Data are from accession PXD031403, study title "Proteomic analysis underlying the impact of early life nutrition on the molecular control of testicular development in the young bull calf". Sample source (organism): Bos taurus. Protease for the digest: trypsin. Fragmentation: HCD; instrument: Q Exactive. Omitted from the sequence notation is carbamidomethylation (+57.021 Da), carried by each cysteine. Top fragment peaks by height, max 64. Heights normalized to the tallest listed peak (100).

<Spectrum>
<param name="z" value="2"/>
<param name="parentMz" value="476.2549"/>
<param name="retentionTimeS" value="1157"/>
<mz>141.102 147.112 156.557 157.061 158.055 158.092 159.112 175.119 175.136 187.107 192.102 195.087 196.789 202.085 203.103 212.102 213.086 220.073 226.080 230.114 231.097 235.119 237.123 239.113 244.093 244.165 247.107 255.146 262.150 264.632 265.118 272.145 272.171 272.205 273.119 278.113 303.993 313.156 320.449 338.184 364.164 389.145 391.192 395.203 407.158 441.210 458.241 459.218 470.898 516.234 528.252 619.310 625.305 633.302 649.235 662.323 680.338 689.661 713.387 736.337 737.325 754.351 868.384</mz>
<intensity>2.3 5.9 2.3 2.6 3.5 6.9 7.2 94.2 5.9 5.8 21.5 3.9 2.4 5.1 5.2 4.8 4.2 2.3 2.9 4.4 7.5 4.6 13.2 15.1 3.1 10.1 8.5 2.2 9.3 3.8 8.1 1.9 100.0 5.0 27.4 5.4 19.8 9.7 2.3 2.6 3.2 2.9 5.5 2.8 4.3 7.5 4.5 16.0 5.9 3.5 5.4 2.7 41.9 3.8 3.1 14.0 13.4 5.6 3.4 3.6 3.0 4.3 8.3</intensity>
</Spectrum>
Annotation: 158.092 [y1-NH3]; 175.119 [y1]; 213.086 [DP internal]; 239.113 [b2]; 255.146 [y2-NH3]; 272.171 [y2]; 338.184 [b3]; 395.203 [b4]; 441.210 [y4-NH3]; 458.241 [y4]; 662.323 [b7-H2O]; 680.338 [b7]; 713.387 [y7]
Call: HTVGVADPR (99%)
Error: +2.0 ppm; Explained intensity: 44%; Cleavages seen: 6 of 8; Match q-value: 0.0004; Species: Bos taurus; Residues the ladder does not order: H1-T2, A6-D7
Probably mixed in: YTEYNEPHESR (3+, m/z 475.54): 262.150 [y2]; 265.118 [b2]; 391.192 [y3]; 528.252 [y4]; 625.305 [y5]; 754.351 [y6]; 868.384 [y7]